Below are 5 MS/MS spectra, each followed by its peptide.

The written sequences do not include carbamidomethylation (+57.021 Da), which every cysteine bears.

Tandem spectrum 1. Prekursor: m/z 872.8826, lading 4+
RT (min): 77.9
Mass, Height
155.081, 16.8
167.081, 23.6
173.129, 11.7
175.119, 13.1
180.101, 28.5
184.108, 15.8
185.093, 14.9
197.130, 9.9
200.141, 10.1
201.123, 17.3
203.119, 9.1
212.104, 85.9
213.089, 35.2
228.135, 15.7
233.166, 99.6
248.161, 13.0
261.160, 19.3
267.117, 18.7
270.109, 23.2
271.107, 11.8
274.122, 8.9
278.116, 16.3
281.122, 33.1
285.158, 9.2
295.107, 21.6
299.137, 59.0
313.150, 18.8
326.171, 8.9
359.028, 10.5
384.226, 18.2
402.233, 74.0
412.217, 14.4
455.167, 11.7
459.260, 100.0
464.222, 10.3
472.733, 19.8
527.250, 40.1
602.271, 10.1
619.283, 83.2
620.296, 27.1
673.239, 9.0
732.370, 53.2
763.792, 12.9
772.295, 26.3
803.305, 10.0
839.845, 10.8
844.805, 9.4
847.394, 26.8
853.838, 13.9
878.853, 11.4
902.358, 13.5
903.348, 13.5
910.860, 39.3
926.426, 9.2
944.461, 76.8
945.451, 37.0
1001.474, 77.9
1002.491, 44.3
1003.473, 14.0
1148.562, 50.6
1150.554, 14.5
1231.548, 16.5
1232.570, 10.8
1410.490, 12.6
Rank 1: LFPNSLDQTDM(+15.99)HGDSEYNIM(+15.99)FGPDICGPGTK
ID confidence: 90%
Molecular formula: C149H222N38O53S3
Mass error: +0.2 ppm
Intensity explained: 68%
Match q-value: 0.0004
From protein: Calreticulin (CALR, P27797)
Position in protein: 112-142
Taxon: Homo sapiens
Residues whose order the peaks leave open: L1-F2, P3-M20, P28-G29, T30-K31
Assigned peaks:
248.161,y2
402.233,y4
459.260,y5
619.283,y6
732.370,y7
847.394,y8
944.461,y9
472.733,y9^2
1001.474,y10
1148.562,y11
261.160,b2
384.226,y4-H2O
602.271,y6-NH3
926.426,y9-H2O
464.222,y9-NH3^2
233.166,a2
155.081,internal GP
173.129,internal SL-CO
184.108,internal PN-CO
185.093,internal PD-CO
200.141,internal NI-CO
201.123,internal SL
212.104,internal PN
213.089,internal PD
228.135,internal NI
270.109,internal GPD
274.122,internal IC
278.116,internal YN
299.137,internal PNS
313.150,internal GPGT
326.171,internal PDI
412.217,internal PNSL
527.250,internal PNSLD

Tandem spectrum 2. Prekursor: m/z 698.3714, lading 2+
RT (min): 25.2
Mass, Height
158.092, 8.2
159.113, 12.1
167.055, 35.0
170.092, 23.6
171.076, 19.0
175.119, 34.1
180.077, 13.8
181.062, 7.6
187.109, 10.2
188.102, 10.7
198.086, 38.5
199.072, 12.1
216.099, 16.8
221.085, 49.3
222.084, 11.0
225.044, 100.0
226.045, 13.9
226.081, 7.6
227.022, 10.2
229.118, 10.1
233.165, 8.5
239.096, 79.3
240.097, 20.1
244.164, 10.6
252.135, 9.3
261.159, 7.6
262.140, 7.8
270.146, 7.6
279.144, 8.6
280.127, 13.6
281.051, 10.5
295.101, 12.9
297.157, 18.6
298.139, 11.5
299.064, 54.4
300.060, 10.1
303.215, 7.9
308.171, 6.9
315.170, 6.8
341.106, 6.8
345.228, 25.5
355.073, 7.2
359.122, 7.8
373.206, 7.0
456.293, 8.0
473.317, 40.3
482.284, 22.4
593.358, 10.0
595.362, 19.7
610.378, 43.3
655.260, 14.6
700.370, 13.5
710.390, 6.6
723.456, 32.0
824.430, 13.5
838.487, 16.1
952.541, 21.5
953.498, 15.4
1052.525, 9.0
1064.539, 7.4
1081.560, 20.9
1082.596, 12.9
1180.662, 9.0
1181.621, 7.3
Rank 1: QSVENDIHGLRK
ID confidence: 99%
Molecular formula: C58H98N20O20
Mass error: +1.2 ppm
Intensity explained: 32%
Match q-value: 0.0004
From protein: Keratin, type I cytoskeletal 18 (KRT18, P05783)
Position in protein: 176-187
Taxon: Homo sapiens
Residues whose order the peaks leave open: Q1-S2, G9-L10, R11-K12
Assigned peaks:
303.215,y2
473.317,y4
610.378,y5
723.456,y6
838.487,y7
952.541,y8
1081.560,y9
1180.662,y10
216.099,b2
315.170,b3
456.293,y4-NH3
593.358,y5-NH3
1064.539,y9-NH3
198.086,b2-H2O
199.072,b2-NH3
297.157,b3-H2O
298.139,b3-NH3
655.260,b6-H2O
188.102,a2
308.171,internal IHG
341.106,internal END-H2O
359.122,internal END

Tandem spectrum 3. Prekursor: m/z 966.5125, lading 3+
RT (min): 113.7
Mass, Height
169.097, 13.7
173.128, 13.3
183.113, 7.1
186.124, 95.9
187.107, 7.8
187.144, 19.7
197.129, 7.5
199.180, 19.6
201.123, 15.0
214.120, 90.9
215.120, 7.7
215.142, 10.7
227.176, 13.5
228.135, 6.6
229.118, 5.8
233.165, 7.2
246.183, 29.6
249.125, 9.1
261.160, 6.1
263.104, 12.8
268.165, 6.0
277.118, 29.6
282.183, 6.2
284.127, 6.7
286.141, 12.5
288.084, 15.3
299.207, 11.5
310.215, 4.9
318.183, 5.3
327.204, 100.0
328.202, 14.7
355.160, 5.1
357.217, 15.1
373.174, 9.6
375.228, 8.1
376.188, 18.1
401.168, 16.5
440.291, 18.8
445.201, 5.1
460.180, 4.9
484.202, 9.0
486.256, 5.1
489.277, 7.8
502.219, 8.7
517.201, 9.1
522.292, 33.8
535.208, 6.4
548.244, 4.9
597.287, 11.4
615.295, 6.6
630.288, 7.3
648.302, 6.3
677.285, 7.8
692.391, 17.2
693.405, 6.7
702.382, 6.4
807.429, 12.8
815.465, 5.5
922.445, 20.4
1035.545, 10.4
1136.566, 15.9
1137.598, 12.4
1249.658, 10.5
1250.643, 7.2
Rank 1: NVLIFDLGGGTFDVSILTIDDGIFEVK
ID confidence: 99%
Molecular formula: C134H209N29O42
Mass error: +1.6 ppm
Intensity explained: 81%
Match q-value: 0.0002
From protein: Heat shock 70 kDa protein 1A (HSPA1A, P0DMV8)
Position in protein: 194-220
Taxon: Homo sapiens
Residues whose order the peaks leave open: N1-V2, F5-D6, G8-I16, G22-I23, V26-K27
Assigned peaks:
246.183,y2
375.228,y3
522.292,y4
692.391,y6
807.429,y7
922.445,y8
1035.545,y9
1136.566,y10
1249.658,y11
214.120,b2
327.204,b3
440.291,b4
702.382,b6
815.465,b7
357.217,y3-H2O
186.124,a2
299.207,a3
169.097,internal VS-H2O
173.128,internal SI-CO
183.113,internal SI-H2O
187.107,internal VS
187.144,internal LT-CO
197.129,internal LT-H2O
199.180,internal LI-CO
201.123,internal SI
215.142,internal LT
227.176,internal LI
228.135,internal LGG
229.118,internal DL
233.165,internal IF-CO
249.125,internal TF
261.160,internal IF
263.104,internal FD
277.118,internal FE
286.141,internal DLG
288.084,internal DDG
318.183,internal GIF
376.188,internal IFD
401.168,internal IDDG

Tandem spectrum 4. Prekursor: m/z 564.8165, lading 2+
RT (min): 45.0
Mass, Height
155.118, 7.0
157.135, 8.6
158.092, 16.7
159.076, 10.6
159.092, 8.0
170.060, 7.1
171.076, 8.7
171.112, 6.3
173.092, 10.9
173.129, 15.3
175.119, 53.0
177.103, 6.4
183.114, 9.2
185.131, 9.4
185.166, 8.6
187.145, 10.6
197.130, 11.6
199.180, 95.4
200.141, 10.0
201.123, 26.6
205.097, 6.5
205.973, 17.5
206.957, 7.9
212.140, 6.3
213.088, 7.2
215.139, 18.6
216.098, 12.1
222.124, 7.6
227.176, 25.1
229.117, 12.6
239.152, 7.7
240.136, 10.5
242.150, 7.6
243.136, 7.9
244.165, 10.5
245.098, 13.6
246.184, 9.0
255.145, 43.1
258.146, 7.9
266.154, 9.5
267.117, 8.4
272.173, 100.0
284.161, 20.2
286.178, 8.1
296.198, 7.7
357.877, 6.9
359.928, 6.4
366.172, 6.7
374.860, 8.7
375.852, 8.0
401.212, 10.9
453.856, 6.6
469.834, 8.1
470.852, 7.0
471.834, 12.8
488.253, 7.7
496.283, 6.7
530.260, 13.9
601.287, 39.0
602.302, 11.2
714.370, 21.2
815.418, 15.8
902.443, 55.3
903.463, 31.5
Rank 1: LLSTLAEEPR
ID confidence: 99%
Molecular formula: C49H85N13O17
Mass error: -0.2 ppm
Intensity explained: 56%
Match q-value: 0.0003
From protein: Nitric oxide synthase 3 (NOS3, P29474)
Position in protein: 876-885
Taxon: Homo sapiens
Residues whose order the peaks leave open: none
Assigned peaks:
175.119,y1
272.173,y2
401.212,y3
530.260,y4
601.287,y5
714.370,y6
815.418,y7
902.443,y8
227.176,b2
158.092,y1-NH3
255.145,y2-NH3
296.198,b3-H2O
199.180,a2
173.129,internal LS-CO
187.145,internal TL-CO
201.123,internal LS
215.139,internal TL

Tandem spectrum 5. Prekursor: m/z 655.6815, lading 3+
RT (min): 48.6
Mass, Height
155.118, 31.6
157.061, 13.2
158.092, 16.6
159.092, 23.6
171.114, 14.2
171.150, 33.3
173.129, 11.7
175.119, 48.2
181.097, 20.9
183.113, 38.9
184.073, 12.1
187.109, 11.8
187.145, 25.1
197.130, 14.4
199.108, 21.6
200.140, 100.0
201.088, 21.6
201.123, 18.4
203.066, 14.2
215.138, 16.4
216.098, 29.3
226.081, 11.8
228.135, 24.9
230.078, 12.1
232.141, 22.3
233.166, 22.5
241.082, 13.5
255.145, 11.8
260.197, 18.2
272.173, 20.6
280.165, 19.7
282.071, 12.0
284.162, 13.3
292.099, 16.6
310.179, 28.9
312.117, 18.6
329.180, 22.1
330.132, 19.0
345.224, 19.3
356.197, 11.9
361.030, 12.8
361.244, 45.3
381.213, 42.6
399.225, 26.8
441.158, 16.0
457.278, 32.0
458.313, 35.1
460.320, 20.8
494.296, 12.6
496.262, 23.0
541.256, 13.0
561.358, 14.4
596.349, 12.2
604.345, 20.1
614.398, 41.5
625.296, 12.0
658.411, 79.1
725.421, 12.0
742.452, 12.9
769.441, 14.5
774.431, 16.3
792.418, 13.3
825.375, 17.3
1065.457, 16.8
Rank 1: KSQIFSTASDNQPTVTIK
ID confidence: 90%
Molecular formula: C85H141N23O30
Mass error: +0.6 ppm
Intensity explained: 19%
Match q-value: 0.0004
From protein: Endoplasmic reticulum chaperone BiP (HSPA5, P11021)
Position in protein: 447-464
Taxon: Homo sapiens
Residues whose order the peaks leave open: K1-I4, S6-T7, A8-Q12, I17-K18
Assigned peaks:
260.197,y2
361.244,y3
460.320,y4
561.358,y5
658.411,y6
457.278,b4
604.345,b5
792.418,b7
769.441,y7-NH3
199.108,b2-NH3

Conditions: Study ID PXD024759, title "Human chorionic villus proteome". The sample derives from Homo sapiens. Proteins were cut into peptides with trypsin. Instrument of acquisition: Q Exactive.